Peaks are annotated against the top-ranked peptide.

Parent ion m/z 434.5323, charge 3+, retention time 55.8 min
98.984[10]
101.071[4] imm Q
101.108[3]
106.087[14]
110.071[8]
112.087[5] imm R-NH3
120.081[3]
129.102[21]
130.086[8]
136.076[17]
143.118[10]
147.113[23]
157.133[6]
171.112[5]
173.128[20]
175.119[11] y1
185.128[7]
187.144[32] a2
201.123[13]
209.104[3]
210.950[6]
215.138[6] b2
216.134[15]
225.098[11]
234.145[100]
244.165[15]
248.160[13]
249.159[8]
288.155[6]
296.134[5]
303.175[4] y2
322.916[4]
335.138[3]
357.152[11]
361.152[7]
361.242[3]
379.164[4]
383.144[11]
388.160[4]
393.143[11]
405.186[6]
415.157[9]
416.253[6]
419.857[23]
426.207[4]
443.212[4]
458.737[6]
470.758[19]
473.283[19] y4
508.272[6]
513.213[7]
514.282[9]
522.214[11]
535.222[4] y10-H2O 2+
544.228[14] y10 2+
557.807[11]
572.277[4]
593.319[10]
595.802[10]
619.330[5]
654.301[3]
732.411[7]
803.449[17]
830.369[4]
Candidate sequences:
1) TIAMASTDGIQR and a calcium ion in place of two protons (+37.947 Da), position not fixed by the fragments | 35%
Observed mass: 1300.575 Da

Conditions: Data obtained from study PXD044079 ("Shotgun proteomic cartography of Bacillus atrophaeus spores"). Sample source (organism): Bacillus atrophaeus ATCC 9372. Conditions of this sample: strain: ATCC 9372; material: spores; extract: SDS-PAGE single band, trypsin digest. The protease used was trypsin. Instrument of acquisition: Q Exactive HF.